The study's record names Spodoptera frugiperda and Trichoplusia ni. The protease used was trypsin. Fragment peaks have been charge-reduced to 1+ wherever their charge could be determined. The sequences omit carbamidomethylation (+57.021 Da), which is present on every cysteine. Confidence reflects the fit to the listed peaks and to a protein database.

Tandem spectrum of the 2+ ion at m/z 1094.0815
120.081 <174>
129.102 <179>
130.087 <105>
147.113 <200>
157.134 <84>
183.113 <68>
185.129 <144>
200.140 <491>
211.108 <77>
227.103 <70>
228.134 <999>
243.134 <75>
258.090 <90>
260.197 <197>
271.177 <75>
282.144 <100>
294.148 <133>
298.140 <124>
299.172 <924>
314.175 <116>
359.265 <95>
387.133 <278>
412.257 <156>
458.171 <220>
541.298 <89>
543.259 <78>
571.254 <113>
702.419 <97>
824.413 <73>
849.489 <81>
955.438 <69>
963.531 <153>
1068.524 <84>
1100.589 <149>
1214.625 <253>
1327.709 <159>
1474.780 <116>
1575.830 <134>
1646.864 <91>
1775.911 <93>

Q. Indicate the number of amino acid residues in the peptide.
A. A total of 19 residues.

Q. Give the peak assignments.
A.
120.081	imm. F
129.102	y1-H2O
130.087	y1-NH3
147.113	y1
157.134	internal LA-CO
185.129	internal LA
200.140	a2
211.108	b2-NH3
228.134	b2
243.134	internal LE
260.197	y2
271.177	a3
282.144	b3-NH3
299.172	b3
359.265	y3
412.257	b4
541.298	b5
702.419	y6
849.489	y7
963.531	y8
1100.589	y9
1214.625	y10
1327.709	y11
1474.780	y12
1575.830	y13
1646.864	y14
1775.911	y15

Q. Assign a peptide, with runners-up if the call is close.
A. NLALEATFINHNFSQQVLK
Estimated probability: 99%

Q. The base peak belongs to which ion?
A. Peak m/z 228.134 -> b2: the first 2 residues (NL), charge 1+.

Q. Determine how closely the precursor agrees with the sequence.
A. The error is 0.0 ppm relative to the theoretical m/z of 1094.0815.

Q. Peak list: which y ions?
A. y1, y2, y3, y6, y7, y8, y9, y10, y11, y12, y13, y14 and y15.